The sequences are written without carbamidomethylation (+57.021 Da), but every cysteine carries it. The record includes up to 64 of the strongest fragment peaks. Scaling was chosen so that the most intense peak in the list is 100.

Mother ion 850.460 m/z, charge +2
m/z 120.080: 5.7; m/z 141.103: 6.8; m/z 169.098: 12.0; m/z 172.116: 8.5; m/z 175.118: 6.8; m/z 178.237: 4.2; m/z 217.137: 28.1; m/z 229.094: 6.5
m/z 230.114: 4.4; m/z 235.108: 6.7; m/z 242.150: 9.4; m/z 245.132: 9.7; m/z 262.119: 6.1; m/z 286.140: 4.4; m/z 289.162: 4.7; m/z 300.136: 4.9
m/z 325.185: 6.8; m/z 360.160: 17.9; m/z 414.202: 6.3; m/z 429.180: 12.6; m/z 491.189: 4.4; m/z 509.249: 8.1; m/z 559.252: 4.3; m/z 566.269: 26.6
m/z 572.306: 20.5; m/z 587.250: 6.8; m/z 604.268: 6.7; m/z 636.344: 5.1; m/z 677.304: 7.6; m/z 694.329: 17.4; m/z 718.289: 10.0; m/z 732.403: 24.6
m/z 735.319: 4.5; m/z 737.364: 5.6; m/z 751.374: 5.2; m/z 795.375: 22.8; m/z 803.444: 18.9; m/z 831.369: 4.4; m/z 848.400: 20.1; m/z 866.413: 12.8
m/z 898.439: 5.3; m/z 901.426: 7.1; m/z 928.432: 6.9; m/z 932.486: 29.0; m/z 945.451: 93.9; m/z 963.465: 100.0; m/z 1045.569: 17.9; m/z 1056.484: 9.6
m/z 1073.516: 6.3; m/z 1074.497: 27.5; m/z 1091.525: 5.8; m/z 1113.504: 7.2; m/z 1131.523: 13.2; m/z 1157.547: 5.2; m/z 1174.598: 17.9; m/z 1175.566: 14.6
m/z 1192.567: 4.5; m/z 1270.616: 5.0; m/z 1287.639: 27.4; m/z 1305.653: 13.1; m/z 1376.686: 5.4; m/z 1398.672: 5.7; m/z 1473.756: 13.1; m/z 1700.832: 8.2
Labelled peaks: y1 +R (175.118), y6 (732.403), y7 +A (803.444), y8 +E (932.486), y9 +I (1045.569), y10 +E (1174.598), y11 +M (1305.653), y12 +A (1376.686), y13 +P (1473.756), y13(2+) (737.364), y11-18 (1287.639), internal-PAM (300.136), internal-PAME (429.180)
Leading candidate: LLPAMEIEAPISPYR
Match confidence: 0.99
PTMs: none
Monoisotopic mass: 1698.9015 Da
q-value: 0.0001
Measured neutral mass: 1698.905 Da

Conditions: Species in the dataset: Spodoptera frugiperda and Trichoplusia ni. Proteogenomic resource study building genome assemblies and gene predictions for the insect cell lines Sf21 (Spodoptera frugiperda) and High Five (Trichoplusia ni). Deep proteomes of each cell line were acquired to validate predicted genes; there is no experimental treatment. Conditions of this sample: strain: High Five; material: cells; extract: tryptic peptides, high pH reversed-phase prefractionated; method: MaxQuant Andromeda peak list, HCD FTMS. Enzymatic digestion was performed using trypsin. Fragment peaks have been charge-reduced to 1+ wherever their charge could be determined.